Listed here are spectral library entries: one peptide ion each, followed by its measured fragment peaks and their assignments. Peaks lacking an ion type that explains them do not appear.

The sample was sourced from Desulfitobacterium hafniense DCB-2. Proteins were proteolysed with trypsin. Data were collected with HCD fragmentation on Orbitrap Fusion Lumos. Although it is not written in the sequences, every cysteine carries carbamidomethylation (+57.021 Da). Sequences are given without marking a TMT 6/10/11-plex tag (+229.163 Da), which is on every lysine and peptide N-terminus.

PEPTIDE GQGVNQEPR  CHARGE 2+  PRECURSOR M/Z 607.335
112.088 2 R-NH3 immonium
158.094 8 y1-NH3
175.120 25 y1
230.172 15 intact tag
243.111 2 int NQ
254.164 5 y2-H2O
255.147 33 y2-NH3
259.199 3 a1
272.174 100 y2
287.194 6 b1
387.258 5 a2
415.254 13 b2
444.280 3 a3
472.277 26 b3
543.351 15 a4
571.346 20 b4
598.819 4 precursor-NH3^2+
626.294 5 y5-NH3
643.322 4 y5
657.395 4 a5
685.390 25 b5
785.453 7 a6
799.412 11 y7
813.449 29 b6
914.498 17 a7
925.466 7 b7-NH3
927.472 5 y8
942.492 40 b7
Reliability: confident, 99%

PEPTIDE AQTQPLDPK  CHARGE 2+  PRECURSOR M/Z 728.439
230.116 1 int QT
230.173 26 intact tag
273.216 6 a1
301.211 12 b1
326.175 3 int PLD
376.280 9 y1
401.276 5 a2
429.271 17 b2
473.334 100 y2
502.325 6 a3
512.309 3 b3-H2O
530.320 13 b3
588.362 4 y3
630.385 11 a4
640.370 4 b4-H2O
658.380 24 b4
719.928 1 precursor-NH3^2+
755.434 2 b5
798.501 10 y5
840.523 3 a6
868.519 4 b6
909.535 1 y6-NH3
965.535 1 b7-H2O
966.520 4 b7-NH3
983.547 41 b7
1027.609 1 y7
Reliability: confident, 99%

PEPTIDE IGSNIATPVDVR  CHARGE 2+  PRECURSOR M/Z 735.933
158.094 17 y1-NH3
175.121 64 y1
230.172 100 intact tag
257.163 8 y2-NH3
274.190 85 y2
315.262 8 a1
343.258 7 b1
400.279 7 b2
601.356 28 b4
686.445 11 a5
714.440 15 b5
785.478 13 b6
886.526 11 b7
1128.607 8 y11
Reliability: confident, 99%

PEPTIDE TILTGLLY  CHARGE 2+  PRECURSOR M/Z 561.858
136.077 13 Y immonium
182.083 15 y1
230.172 6 intact tag
295.168 6 y2
303.226 3 a1
331.221 15 b1
416.310 6 a2
426.295 3 b2-H2O
444.306 35 b2
529.396 3 a3
557.390 26 b3
630.444 3 a4
640.428 5 b4-H2O
658.439 23 b4
687.465 4 a5
697.449 17 b5-H2O
715.460 100 b5
800.550 25 a6
828.545 29 b6
941.630 2 b7
Reliability: confident, 99%

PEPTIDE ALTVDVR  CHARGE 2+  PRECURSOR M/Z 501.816
112.088 5 R-NH3 immonium
158.094 23 y1-NH3
175.121 72 y1
215.141 7 int LT
230.173 66 intact tag
257.164 18 y2-NH3
273.216 6 a1
274.190 100 y2
301.211 13 b1
386.301 4 a2
414.297 14 b2
492.811 53 precursor-H2O^2+
497.335 3 b3-H2O
515.345 18 b3
614.415 6 b4
711.432 24 b5-H2O
729.443 79 b5
Reliability: probable, 95%

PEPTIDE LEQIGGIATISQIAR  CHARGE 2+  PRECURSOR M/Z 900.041
158.094 9 y1-NH3
175.120 45 y1
214.157 7 int QI-CO
215.141 5 int TI
216.100 17 int SQ
229.132 7 y2-NH3
230.172 100 intact tag
242.153 6 int QI
246.158 12 y2
311.174 7 int ISQ-H2O
315.262 34 a1
329.185 11 int ISQ
342.217 7 y3-NH3
343.258 46 b1
359.243 7 y3
444.306 26 a2
472.301 74 b2
572.366 32 a3
574.336 12 y5
600.361 88 b3
685.451 17 a4
687.421 9 y6
713.446 26 b4
770.467 24 b5
788.468 11 y7
827.490 68 b6
859.506 26 y8
891.035 10 precursor-H2O^2+
891.530 13 precursor-NH3^2+
912.578 18 a7
940.575 38 b7
972.589 7 y9
1011.612 38 b8
1029.613 22 y10
1068.629 13 y11-H2O
1086.635 96 y11
1094.650 24 b9-H2O
1112.660 33 b9
1199.719 57 y12
1207.732 6 b10-H2O
1225.741 8 b10
1294.767 6 b11-H2O
1309.769 7 y13-H2O
1310.754 15 y13-NH3
1312.776 8 b11
1327.778 48 y13
1438.810 8 y14-H2O
1456.821 54 y14
Reliability: confident, 99%